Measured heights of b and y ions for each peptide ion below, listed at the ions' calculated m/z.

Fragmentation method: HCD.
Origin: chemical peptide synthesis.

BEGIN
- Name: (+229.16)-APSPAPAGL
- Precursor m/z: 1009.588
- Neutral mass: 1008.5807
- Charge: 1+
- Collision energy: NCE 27
# MZ	Intensity	Annotation
301.2073	0.36	b1
357.2133	0.42	y4
398.2601	0.05	b2
428.2504	0.02	y5
485.2921	0.47	b3
525.3031	0.38	y6
612.3351	0.06	y7
653.3820	0.93	b5
709.3879	1.00	y8
750.4348	0.02	b6
821.4719	0.17	b7
878.4933	0.10	b8
END

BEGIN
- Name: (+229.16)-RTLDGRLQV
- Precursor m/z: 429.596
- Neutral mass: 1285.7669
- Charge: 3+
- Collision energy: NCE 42
# MZ	Intensity	Annotation
118.0863	0.21	y1
193.6393	0.25	b1 2+
244.1631	0.14	b2 2+
246.1448	0.05	y2
300.7052	0.07	b3 2+
358.2186	1.00	b4 2+
359.2289	0.07	y3
386.7294	0.25	b5 2+
464.7799	0.04	b6 2+
487.3190	0.04	b2
521.3220	0.22	b7 2+
572.3515	0.57	y5
600.4031	0.04	b3
687.3784	0.26	y6
715.4300	0.12	b4
772.4515	0.14	b5
800.4625	0.07	y7
901.5101	0.09	y8
END

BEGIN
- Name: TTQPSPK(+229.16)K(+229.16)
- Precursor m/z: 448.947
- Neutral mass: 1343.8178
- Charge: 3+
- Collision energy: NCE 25
# MZ	Intensity	Annotation
203.1026	0.03	b2
331.1612	0.02	b3
415.7968	0.09	y3 2+
459.3128	0.06	y4 2+
507.8392	1.00	y5 2+
571.8685	0.09	y6 2+
END

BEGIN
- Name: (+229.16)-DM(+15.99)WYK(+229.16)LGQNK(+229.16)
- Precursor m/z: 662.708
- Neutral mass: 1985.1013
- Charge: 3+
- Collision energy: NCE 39
# MZ	Intensity	Annotation
345.1971	1.00	b1
376.2757	0.46	y1
490.3187	0.42	y2
492.2325	0.09	b2
573.3740	0.24	y6 2+
599.8202	0.10	b5 2+
618.3773	0.24	y3
654.9056	0.34	y7 2+
656.3622	0.03	b6 2+
675.3987	0.85	y4
678.3119	0.05	b3
747.9453	0.25	y8 2+
788.4828	0.46	y5
805.9237	0.05	b9 2+
841.3752	0.03	b4
1145.7407	0.04	y6
END

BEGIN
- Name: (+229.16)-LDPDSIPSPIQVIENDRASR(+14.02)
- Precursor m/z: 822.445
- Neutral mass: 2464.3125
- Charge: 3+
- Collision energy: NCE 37
# MZ	Intensity	Annotation
189.1346	0.16	y1
252.1561	0.30	y4 2+
276.1666	0.02	y2
309.6695	0.01	y5 2+
343.2543	0.19	b1
347.2037	0.05	y3
366.6910	0.09	y6 2+
431.2123	0.02	y7 2+
458.2812	1.00	b2
487.7543	0.02	y8 2+
503.3049	0.12	y4
537.2885	0.02	y9 2+
555.3340	0.01	b3
601.3178	0.04	y10 2+
618.3318	0.01	y5
670.3609	0.22	b4
706.3862	0.10	y12 2+
732.3748	0.03	y6
749.9023	0.02	y13 2+
757.3929	0.27	b5
798.4286	0.32	y14 2+
854.9706	0.03	y15 2+
861.4173	0.02	y7
870.4770	0.27	b6
898.4867	0.25	y16 2+
956.0002	0.01	y17 2+
967.5298	0.01	b7
974.5014	0.03	y8
1004.5266	0.43	y18 2+
1054.5618	0.08	b8
1062.0400	0.03	y19 2+
1073.5698	0.02	y9
1139.0999	0.01	b19 2+
1201.6284	0.02	y10
1264.6986	0.01	b10
1411.7653	0.01	y12
1595.8500	0.02	y14
END